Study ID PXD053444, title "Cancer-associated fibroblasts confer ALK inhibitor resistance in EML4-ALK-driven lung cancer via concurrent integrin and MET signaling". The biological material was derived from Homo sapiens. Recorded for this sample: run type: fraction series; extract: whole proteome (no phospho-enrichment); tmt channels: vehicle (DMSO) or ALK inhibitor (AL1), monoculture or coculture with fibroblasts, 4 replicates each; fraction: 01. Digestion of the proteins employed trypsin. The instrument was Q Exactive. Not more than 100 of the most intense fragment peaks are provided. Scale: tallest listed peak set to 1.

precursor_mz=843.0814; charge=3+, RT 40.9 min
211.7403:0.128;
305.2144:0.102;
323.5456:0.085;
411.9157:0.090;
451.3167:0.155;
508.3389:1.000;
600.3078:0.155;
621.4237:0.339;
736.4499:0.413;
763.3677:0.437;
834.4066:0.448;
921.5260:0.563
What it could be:
  RDSLGAYASQDANEQGQDLGK[TMTpro] 90%
Chemical formula: C98[13C]7H168N30[15N]2O40
Monoisotopic mass: 2526.2271 Da
Error: -1.9 ppm
Share of listed intensity explained: 92%
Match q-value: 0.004
Order taken from the database: R1-A6, S9-Q15, G16-Q17
Peaks accounted for: {"305.2144": "cleaved tag", "451.3167": "y(1)", "508.3389": "y(2)", "600.3078": "b(6)", "621.4237": "y(3)", "736.4499": "y(4)", "763.3677": "b(7)", "834.4066": "b(8)", "921.5260": "y(6)"}